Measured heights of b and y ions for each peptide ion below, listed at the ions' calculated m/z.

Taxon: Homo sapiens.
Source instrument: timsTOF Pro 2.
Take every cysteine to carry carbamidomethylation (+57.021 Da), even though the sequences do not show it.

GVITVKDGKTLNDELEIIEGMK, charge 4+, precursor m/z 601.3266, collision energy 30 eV
<peaks>
289.154 (16) y5++
335.175 (66) y3
345.696 (97) y6++
357.213 (48) b7++
371.229 (57) b4
464.217 (49) y4
470.297 (53) b5
500.295 (40) b10++
577.301 (100) y5
613.859 (41) b12++
671.372 (88) b13++
690.385 (57) y6
713.419 (55) b7
735.894 (63) b14++
792.436 (6) b15++
819.428 (55) y7
856.957 (86) b16++
898.536 (42) b9
913.499 (40) b17++
932.512 (26) y8
999.583 (11) b10
</peaks>

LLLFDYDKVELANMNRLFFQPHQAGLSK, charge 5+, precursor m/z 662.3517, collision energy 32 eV
<peaks>
227.175 (100) b2
404.250 (28) y4
419.233 (96) y8++
603.346 (18) y6
740.405 (61) y7
821.944 (79) y14++
837.458 (50) y8
1008.540 (49) b8
1025.046 (96) b17++
1101.068 (54) y19++
1150.602 (91) y20++
</peaks>

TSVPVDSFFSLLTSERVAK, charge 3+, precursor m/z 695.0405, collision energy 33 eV
<peaks>
452.267 (50) y8++
484.277 (33) b5
599.304 (100) b6
602.362 (29) y5
686.336 (23) b7
689.394 (39) y6
742.909 (53) y13++
790.442 (41) y7
800.422 (44) y14++
898.483 (99) y16++
903.526 (25) y8
948.017 (33) y17++
991.533 (47) y18++
1016.610 (27) y9
1103.642 (16) y10
</peaks>

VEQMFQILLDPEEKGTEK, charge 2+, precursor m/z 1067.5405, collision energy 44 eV
<peaks>
357.177 (89) b3
488.217 (63) b4
635.286 (20) b5
691.362 (50) y6
763.344 (85) b6
876.428 (100) b7
917.457 (45) y8
989.512 (68) b8
1032.484 (72) y9
1102.597 (16) b9
1145.568 (84) y10
1217.623 (50) b10
1258.652 (74) y11
1646.864 (41) y14
</peaks>